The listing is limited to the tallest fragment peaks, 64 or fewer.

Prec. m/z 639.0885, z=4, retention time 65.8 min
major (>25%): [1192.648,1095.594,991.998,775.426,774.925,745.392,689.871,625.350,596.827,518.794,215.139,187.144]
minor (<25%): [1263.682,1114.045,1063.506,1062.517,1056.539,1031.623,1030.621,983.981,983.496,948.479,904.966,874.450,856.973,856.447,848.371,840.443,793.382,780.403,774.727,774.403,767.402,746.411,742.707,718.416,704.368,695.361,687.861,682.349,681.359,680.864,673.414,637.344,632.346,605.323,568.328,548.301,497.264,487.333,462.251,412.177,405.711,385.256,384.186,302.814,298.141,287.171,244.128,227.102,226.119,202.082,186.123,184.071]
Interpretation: TIIDKSSEMGIENVILGMPHRGR
P(correct): 0.99
Could also be: -
Mods: none | Monoisotopic mass: 2552.3203 Da | Error: +1.8 ppm | Explained intensity: 53% | Cleavages seen: 15 of 22 | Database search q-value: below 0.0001 | Organism: Mus musculus | Neutral mass: 2552.325 Da | Order taken from the database: T1-I2, G17-R23
Identified fragments: 187.144 a2 | 689.871 y12++ | 991.998 y18++ | 775.426 y14++ M+1 | 625.350 y11++ | 774.925 y14++ | 518.794 y9++ | 215.139 b2 | 780.403 y21+++ | 948.479 y17++ | 840.443 y15++ | 462.251 y8++ | 1062.517 b10 | 405.711 y7++ | 704.368 y19+++ | 568.328 y10++ | 681.359 y12-NH3++ | 746.411 y13++ | 742.707 y20+++ | 904.966 y16++ | 874.450 b8 | 244.128 internal DK | 680.864 y12-H2O++ | 793.382 y7-NH3 | 605.323 y5-NH3 | 856.447 b8-H2O

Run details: The sample material stems from Mus musculus. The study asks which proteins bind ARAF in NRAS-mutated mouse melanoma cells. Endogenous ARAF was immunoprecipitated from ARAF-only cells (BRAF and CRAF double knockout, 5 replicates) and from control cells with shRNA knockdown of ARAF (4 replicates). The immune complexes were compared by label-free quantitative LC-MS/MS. Protein digestion was performed with trypsin. Setup: Q Exactive HF-X, HCD.